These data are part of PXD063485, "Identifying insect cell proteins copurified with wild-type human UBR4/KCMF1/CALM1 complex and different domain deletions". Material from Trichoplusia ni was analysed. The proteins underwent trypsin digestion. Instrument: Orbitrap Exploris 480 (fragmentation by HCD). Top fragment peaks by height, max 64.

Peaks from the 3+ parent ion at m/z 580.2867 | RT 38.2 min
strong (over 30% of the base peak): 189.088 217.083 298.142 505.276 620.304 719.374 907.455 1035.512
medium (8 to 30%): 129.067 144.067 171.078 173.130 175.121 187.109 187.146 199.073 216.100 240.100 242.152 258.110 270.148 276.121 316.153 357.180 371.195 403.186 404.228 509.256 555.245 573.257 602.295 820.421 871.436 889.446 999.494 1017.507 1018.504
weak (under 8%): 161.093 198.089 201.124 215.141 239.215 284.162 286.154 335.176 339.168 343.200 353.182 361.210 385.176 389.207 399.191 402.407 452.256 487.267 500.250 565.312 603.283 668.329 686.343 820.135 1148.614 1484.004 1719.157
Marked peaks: y1 at 175.12, y3 at 404.23, y4 at 505.28, y5 at 620.30, y6 at 719.37, y7 at 820.42, y8 at 907.46, y9 at 1035.51, b2 at 217.08, b3 at 316.15, b4 at 403.19, y2-NH3 at 286.15, y4-H2O at 487.27, y5-H2O at 602.30, y5-NH3 at 603.28, y8-H2O at 889.45, y9-H2O at 1017.51, y9-H2O(2+) at 509.26, b2-H2O at 199.07, b3-H2O at 298.14, b4-H2O at 385.18, b6-H2O at 573.26, b7-H2O at 686.34, a2 at 189.09, internal TV-CO at 173.13, internal VS at 187.11, internal TI-CO at 187.15, internal QS-H2O at 198.09, internal TV at 201.12, internal TI at 215.14, internal QS at 216.10, internal IQ at 242.15, internal SST-H2O at 258.11, internal SST at 276.12, internal TIQ at 343.20, internal SSTI at 389.21, y9-H2O isotope at 1018.50
Candidate: DTVSSTIQSTVDTTQR
ID confidence: 99%
PTMs: none
Chemical formula: C69H119N21O31
Theoretical neutral mass: 1737.8381 Da
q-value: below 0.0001
From protein: Perilipin-4-like isoform X1 (LOC113502218, A0A7E5WFK9)
Location: 134-149
Species: Trichoplusia ni
Precursor neutral mass: 1737.838 Da
Residues whose order the peaks leave open: D1-T2, S5-I7, T14-Q15